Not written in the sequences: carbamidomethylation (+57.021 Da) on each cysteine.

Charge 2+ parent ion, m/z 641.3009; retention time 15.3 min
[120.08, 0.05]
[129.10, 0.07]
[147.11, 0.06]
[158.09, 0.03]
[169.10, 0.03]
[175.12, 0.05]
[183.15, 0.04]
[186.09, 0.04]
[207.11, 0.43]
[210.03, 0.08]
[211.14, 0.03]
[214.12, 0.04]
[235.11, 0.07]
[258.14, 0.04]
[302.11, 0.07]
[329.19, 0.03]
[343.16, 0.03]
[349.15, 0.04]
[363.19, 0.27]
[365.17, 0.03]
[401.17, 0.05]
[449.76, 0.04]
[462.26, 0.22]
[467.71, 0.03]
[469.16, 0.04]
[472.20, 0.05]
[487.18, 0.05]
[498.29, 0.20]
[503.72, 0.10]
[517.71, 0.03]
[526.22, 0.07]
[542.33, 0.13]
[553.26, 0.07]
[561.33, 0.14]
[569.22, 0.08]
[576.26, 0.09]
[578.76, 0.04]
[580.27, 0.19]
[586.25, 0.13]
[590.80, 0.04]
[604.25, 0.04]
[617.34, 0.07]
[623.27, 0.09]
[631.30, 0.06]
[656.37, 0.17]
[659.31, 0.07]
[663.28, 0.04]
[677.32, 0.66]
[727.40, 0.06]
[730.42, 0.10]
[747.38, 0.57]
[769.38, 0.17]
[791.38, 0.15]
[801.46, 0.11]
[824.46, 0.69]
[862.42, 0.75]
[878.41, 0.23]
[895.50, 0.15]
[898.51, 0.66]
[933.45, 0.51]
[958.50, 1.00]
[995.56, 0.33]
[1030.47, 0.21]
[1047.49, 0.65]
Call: SFNADADVVSEK (confidence 0.99)
Mods: none
Formula: C54H84N14O22
Error: -0.9 ppm
Cleavages seen: 7 of 11
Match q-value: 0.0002
Protein match: Nop domain-containing protein (PPAR00522_LOCUS10683, A0A7S0YG14)
Position in protein: 426-437
Labelled peaks: 147.11 [y1]; 363.19 [y3]; 462.26 [y4]; 561.33 [y5]; 862.42 [y8]; 933.45 [y9]; 1047.49 [y10]; 235.11 [b2]; 349.15 [b3]; 129.10 [y1-H2O]; 258.14 [y2-H2O]; 1030.47 [y10-NH3]; 207.11 [a2]; 401.17 [int DADV]; 120.08 [immonium F]

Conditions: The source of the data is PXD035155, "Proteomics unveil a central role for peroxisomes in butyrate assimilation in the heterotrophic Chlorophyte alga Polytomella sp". Material from Polytomella sp. SAG 198.80 was analysed. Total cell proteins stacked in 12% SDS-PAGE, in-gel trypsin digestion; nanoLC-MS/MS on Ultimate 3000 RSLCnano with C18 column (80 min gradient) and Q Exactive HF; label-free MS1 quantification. Recorded for this sample: strain: SAG 198.80; material: cells; medium: HAP medium with acetate (1 gC/L); time: exponential growth phase. The proteins were cleaved with trypsin. The data come from Q Exactive HF.